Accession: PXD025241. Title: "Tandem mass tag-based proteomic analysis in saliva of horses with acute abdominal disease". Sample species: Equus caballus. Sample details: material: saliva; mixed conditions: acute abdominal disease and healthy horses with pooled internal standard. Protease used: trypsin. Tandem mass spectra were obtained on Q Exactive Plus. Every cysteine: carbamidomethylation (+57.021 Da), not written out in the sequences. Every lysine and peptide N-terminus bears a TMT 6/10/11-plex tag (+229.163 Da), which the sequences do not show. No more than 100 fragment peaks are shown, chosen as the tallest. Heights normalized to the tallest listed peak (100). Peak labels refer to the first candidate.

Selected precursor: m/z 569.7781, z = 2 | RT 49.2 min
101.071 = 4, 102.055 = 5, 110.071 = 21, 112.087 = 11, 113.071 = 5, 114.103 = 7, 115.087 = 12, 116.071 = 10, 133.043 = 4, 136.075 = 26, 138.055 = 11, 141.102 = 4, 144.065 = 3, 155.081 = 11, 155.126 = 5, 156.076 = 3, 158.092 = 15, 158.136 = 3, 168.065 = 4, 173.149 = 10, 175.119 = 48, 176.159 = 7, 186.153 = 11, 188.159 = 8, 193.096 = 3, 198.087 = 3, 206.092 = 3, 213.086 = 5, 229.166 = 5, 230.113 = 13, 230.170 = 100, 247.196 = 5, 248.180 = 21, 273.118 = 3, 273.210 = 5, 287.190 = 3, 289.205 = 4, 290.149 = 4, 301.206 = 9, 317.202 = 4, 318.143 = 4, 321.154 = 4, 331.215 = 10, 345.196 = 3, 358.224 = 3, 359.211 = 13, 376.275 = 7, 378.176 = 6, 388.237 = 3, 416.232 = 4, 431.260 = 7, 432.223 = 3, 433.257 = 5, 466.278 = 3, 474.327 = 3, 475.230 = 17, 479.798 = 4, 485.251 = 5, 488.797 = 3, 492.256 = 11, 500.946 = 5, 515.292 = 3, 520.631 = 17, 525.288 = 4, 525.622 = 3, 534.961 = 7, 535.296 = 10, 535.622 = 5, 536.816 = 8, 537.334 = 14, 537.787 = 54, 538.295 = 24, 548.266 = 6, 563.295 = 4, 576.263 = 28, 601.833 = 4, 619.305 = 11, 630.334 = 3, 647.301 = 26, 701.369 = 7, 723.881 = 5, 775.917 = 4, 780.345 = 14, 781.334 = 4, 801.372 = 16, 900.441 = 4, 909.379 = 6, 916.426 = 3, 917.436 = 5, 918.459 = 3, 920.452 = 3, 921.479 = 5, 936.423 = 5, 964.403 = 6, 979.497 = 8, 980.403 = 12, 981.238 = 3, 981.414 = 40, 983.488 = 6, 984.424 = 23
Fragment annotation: 175.119 = y1 +R; 492.256 = y4 +PGY; 563.295 = y5 +A; 780.345 = y7 +GC; 359.211 = b1 +E; 416.232 = b2 +G; 576.263 = b3 +C; 647.301 = b4 +A; 801.372 = b6 +PG; 158.092 = y1-NH3; 321.154 = y2-NH3; 378.176 = y3-NH3; 475.230 = y4-NH3; 331.215 = a1; 388.237 = a2; 548.266 = a3; 619.305 = a4; 318.143 = internal PGY; 102.055 = imm E; 112.087 = imm R-NH3; 133.043 = imm C(cam); 136.075 = imm Y; 230.170 = tag ion
Candidates:
1. EGCAPGYR (prob. 99%)
Elemental formula: C45[13C]4H76N13[15N]O15S
Theoretical neutral mass: 1137.5440 Da
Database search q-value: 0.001
Precursor neutral mass: 1137.542 Da
Residues whose order the peaks leave open: P5-G6